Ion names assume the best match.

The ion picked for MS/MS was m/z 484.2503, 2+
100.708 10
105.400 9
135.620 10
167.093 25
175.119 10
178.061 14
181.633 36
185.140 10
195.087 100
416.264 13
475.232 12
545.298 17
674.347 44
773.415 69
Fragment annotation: b2 = 195.087 | y7 = 773.415 | y6 = 674.347 | a2 = 167.093 | y5 = 545.298 | y4 = 416.264 | y1 = 175.119
Plausible peptides:
  GHVEEALGR: almost certain, 99%
Chemical formula: C40H66N14O14
Calculated monoisotopic mass: 966.4883 Da
Mass error: -2.3 ppm
Explained intensity: 73%
Bonds covered: 5 of 8
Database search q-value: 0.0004
Neutral mass: 966.486 Da
Stretches of unproven order: G1-H2, A6-G8

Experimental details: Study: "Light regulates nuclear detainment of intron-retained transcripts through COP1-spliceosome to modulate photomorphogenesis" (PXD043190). The material is from Arabidopsis thaliana. Conditions of this sample: genotype: DCS2 overexpression (YFP tag); treatment: immunoprecipitation bait DCS2 (YFP tag). Proteins were subjected to digestion with trypsin. Instrument: Orbitrap Fusion (fragmentation by HCD).